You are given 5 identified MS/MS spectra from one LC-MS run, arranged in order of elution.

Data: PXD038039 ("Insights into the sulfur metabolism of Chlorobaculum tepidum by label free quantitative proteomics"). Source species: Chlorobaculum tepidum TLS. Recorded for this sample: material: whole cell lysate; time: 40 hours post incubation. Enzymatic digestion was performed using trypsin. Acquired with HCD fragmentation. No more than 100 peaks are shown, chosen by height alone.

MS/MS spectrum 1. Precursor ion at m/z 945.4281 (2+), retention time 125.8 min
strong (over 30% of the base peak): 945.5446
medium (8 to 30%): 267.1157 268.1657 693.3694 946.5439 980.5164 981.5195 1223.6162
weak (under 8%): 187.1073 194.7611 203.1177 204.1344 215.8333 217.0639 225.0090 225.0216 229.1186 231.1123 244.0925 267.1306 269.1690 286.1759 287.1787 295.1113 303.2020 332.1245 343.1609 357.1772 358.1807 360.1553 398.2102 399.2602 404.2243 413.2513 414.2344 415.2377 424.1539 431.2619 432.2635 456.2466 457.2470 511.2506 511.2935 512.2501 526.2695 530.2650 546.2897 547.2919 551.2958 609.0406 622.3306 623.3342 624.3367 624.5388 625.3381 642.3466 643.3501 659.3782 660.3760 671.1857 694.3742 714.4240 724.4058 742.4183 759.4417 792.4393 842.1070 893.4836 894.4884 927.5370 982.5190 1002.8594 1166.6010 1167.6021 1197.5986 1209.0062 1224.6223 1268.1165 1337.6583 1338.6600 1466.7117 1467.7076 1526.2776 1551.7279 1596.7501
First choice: M(ox)FEENGWSTVAAFQTR
Reliability: secure, 99%
Molecular formula: C83H120N22O27S; Matched intensity: 34%; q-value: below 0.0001; Taxon: Chlorobaculum tepidum; Residues the ladder does not order: M1-F2, Q14-R16
Assigned peaks: 231.11 (b(2)-CH4SO), 267.12 (a(2)), 295.11 (b(2)), 360.16 (b(3)-CH4SO), 404.22 (y(3)), 424.15 (b(3)), 551.30 (y(4)), 622.33 (y(5)), 623.33 (y(5) 13C), 693.37 (y(6)), 694.37 (y(6) 13C), 792.44 (y(7)), 893.48 (y(8)), 894.49 (y(8) 13C), 980.52 (y(9)), 981.52 (y(9) 13C), 982.52 (y(9) 13C2), 1166.60 (y(10)), 1167.60 (y(10) 13C), 1223.62 (y(11)), 1224.62 (y(11) 13C), 1337.66 (y(12)), 1338.66 (y(12) 13C), 1466.71 (y(13)), 1467.71 (y(13) 13C)

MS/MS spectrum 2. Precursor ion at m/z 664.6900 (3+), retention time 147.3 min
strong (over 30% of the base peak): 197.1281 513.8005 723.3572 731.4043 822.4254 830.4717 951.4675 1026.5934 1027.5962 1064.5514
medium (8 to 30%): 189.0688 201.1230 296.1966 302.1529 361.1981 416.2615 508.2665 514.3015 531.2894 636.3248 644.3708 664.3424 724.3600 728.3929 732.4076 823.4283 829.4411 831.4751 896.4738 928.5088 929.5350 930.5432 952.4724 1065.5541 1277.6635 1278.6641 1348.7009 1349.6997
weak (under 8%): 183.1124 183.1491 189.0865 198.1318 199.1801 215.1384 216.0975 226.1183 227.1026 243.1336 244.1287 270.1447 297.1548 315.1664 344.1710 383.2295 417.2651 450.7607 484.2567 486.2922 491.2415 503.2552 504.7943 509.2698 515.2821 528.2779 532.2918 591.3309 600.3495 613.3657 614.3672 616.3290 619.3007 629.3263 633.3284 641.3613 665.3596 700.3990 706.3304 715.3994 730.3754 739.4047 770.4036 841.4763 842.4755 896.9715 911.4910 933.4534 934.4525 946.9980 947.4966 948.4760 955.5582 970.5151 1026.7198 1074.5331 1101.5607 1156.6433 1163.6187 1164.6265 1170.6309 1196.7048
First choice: VTSIDKANVLEVSQFWR
Reliability: secure, 99%
Molecular formula: C90H142N24O27; Matched intensity: 44%; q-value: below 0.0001; Taxon: Chlorobaculum tepidum; Residues the ladder does not order: S3-K6, W16-R17
Assigned peaks: 183.11 (b(2)-H2O), 189.09 (int. TS), 201.12 (b(2)), 215.14 (int. LE-CO), 216.10 (int. SQ), 243.13 (int. LE), 244.13 (int. DK), 270.14 (b(3)-H2O), 315.17 (int. DKA), 344.17 (y(2)-NH3), 361.20 (y(2)), 383.23 (b(4)-H2O), 491.24 (y(3)-NH3), 508.27 (y(3)), 509.27 (y(3) 13C), 619.30 (y(4)-NH3), 636.32 (y(4)), 706.33 (y(5)-NH3), 715.40 (b(7)), 723.36 (y(5)), 724.36 (y(5) 13C), 822.43 (y(6)), 823.43 (y(6) 13C), 829.44 (b(8)), 896.47 (y(15)²⁺), 896.97 (y(15)²⁺ 13C), 911.49 (b(9)-NH3), 928.51 (b(9)), 933.45 (y(7)-H2O), 934.45 (y(7)-H2O 13C), 947.00 (y(16)²⁺), 947.50 (y(16)²⁺ 13C), 951.47 (y(7)), 952.47 (y(7) 13C), 1064.55 (y(8)), 1065.55 (y(8) 13C), 1163.62 (y(9)), 1164.63 (y(9) 13C), 1170.63 (b(11)), 1277.66 (y(10)), 1278.66 (y(10) 13C), 1348.70 (y(11)), 1349.70 (y(11) 13C)

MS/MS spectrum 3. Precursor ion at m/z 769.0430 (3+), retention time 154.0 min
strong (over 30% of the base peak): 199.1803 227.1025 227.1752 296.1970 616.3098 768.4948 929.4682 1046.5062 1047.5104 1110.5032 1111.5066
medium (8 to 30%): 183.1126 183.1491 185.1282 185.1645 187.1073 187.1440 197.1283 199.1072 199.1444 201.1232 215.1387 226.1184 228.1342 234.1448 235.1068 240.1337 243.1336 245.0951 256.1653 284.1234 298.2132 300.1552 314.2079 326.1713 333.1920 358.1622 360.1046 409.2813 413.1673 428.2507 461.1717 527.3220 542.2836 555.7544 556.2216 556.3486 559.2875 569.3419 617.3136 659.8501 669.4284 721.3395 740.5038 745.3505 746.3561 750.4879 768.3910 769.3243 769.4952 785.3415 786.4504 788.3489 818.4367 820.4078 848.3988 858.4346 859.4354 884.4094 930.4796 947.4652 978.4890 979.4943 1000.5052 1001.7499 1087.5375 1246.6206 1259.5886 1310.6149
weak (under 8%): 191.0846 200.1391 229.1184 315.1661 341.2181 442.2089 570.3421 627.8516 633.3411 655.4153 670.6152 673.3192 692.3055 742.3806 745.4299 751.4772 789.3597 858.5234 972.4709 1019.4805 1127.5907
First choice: VVGVDGWYAVGDSAALEGPEWK
Reliability: secure, 99%
Molecular formula: C106H153N25O33; Matched intensity: 17%; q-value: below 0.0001; Taxon: Chlorobaculum tepidum; Residues the ladder does not order: V4-A9, G11-D12, P19-E20, W21-K22
Assigned peaks: 199.14 (b(2)), 256.17 (b(3)), 333.19 (y(2)), 559.29 (y(4)), 616.31 (y(5)), 617.31 (y(5) 13C), 745.35 (y(6)), 746.36 (y(6) 13C), 858.43 (y(7)), 859.44 (y(7) 13C), 929.47 (y(8)), 930.48 (y(8) 13C), 947.47 (b(9)), 1000.51 (y(9)), 1087.54 (y(10)), 1259.59 (y(12))

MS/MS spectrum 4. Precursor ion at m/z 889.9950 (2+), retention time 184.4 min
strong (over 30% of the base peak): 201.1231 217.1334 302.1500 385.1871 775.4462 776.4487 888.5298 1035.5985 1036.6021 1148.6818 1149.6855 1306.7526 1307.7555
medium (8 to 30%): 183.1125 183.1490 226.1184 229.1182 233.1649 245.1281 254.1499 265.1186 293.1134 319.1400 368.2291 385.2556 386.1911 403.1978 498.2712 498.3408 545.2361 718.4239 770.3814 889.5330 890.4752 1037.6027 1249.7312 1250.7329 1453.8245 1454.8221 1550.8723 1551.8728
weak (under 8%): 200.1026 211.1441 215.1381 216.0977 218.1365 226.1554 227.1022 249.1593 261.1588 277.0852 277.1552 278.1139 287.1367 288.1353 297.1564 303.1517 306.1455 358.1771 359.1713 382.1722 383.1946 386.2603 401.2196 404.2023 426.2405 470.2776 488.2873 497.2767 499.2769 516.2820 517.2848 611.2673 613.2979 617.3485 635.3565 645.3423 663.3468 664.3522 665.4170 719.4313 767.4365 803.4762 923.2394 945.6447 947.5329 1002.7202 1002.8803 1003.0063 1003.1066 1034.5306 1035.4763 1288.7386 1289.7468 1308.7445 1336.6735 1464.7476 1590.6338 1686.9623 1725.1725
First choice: EVPFGTIFLGGYLPIR
Reliability: secure, 99%
Molecular formula: C87H131N19O21; Matched intensity: 69%; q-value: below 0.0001; Taxon: Chlorobaculum tepidum; Residues the ladder does not order: E1-V2, F8-L9, G11-Y12, P14-R16
Assigned peaks: 183.15 (int. LP-CO), 201.12 (a(2)), 211.14 (int. LP), 215.14 (int. TI), 217.13 (int. PF-CO), 218.14 (int. PF-CO 13C), 229.12 (b(2)), 233.16 (int. IF-CO), 245.13 (int. PF), 249.16 (int. YL-CO), 261.16 (int. IF), 277.16 (int. YL), 278.11 (int. GGY), 288.14 (int. FGT-H2O), 302.15 (int. PFG), 303.15 (int. PFG 13C), 306.15 (int. FGT), 368.23 (y(3)-NH3), 385.26 (y(3)), 386.26 (y(3) 13C), 401.22 (int. VPFG), 403.20 (int. PFGT), 404.20 (int. PFGT 13C), 498.34 (y(4)), 516.28 (int. PFGTI), 613.30 (b(6)-H2O), 663.35 (int. PFGTIF), 664.35 (int. PFGTIF 13C), 718.42 (y(6)), 719.43 (y(6) 13C), 775.45 (y(7)), 776.45 (y(7) 13C), 1035.60 (y(9)), 1036.60 (y(9) 13C), 1037.60 (y(9) 13C2), 1148.68 (y(10)), 1149.69 (y(10) 13C), 1249.73 (y(11)), 1250.73 (y(11) 13C), 1288.74 (y(12)-H2O), 1289.75 (y(12)-H2O 13C), 1306.75 (y(12)), 1307.76 (y(12) 13C), 1453.82 (y(13)), 1454.82 (y(13) 13C), 1550.87 (y(14)), 1551.87 (y(14) 13C)

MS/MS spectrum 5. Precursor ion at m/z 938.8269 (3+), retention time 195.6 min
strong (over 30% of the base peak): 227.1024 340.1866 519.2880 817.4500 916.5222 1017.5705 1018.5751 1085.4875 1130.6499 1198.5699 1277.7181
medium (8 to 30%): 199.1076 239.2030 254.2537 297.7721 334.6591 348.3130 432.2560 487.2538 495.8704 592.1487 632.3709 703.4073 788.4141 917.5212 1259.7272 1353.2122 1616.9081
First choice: ASGNEQQADALLPELFLTVNAISSGLR
Reliability: probable, 90%
Molecular formula: C122H200N34O42; Matched intensity: 80%; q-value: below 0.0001; Taxon: Chlorobaculum tepidum; Residues the ladder does not order: A1-L11, P13-L15, S24-R27
Assigned peaks: 199.11 (int. PE-CO), 227.10 (int. PE), 340.19 (int. LPE), 432.26 (y(4)), 487.25 (int. PELF), 519.29 (y(5)), 632.37 (y(6)), 703.41 (y(7)), 817.45 (y(8)), 916.52 (y(9)), 917.52 (y(9) 13C), 1017.57 (y(10)), 1018.58 (y(10) 13C), 1085.49 (b(11)), 1130.65 (y(11)), 1198.57 (b(12)), 1277.72 (y(12)), 1616.91 (y(15))